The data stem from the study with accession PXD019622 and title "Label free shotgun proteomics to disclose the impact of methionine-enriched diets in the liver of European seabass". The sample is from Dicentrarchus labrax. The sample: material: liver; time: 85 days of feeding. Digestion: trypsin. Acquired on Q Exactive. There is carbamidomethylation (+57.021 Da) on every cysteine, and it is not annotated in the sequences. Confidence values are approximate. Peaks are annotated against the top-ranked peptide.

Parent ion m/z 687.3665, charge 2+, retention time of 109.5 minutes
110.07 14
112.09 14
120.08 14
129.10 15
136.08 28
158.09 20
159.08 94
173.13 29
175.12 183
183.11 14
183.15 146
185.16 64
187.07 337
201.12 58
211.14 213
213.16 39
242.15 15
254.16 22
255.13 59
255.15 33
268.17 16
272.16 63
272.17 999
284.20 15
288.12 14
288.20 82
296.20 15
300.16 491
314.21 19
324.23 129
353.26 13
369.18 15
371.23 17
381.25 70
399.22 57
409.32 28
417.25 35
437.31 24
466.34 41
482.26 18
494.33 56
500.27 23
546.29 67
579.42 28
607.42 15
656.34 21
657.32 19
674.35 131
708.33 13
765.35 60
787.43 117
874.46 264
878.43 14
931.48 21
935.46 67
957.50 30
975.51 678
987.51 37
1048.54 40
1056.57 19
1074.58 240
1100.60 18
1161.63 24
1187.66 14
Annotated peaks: 112.09 -> R-NH3 immonium | 158.09 -> y1-NH3 | 159.08 -> a2 | 173.13 -> VT-CO internal | 175.12 -> y1 | 183.11 -> VT-H2O internal | 185.16 -> LV-CO internal | 187.07 -> b2 | 201.12 -> VT internal | 213.16 -> LV internal | 242.15 -> LQ internal | 272.16 -> a3 | 284.20 -> ALV internal | 288.20 -> y2 | 296.20 -> LVT-H2O internal | 300.16 -> b3 | 314.21 -> LVT internal | 371.23 -> a4 | 399.22 -> b4 | 417.25 -> y3 | 482.26 -> b5-H2O | 500.27 -> b5 | 546.29 -> y4 | 656.34 -> y5-H2O | 657.32 -> y5-NH3 | 674.35 -> y5 | 787.43 -> y6 | 874.46 -> y7 | 975.51 -> y8 | 1056.57 -> y9-H2O | 1074.58 -> y9 | 1187.66 -> y10
Possible identities:
#1 DALVTSLQEELR [0.99]
Modifications: none | Precursor mass error: -1.0 ppm | Matched intensity: 59% | Bonds covered: 10 of 11
Apparently also in the isolation window: IPLLGLGTYGDPR (2+, m/z 686.39): 211.14 -> b2 | 272.17 -> y2 | 324.23 -> b3 | 437.31 -> b4 | 494.33 -> b5 | 607.42 -> b6 | 708.33 -> y6 | 765.35 -> y7 | 878.43 -> y8 | 935.46 -> y9 | 1048.54 -> y10 | 1100.60 -> b11 | 1161.63 -> y11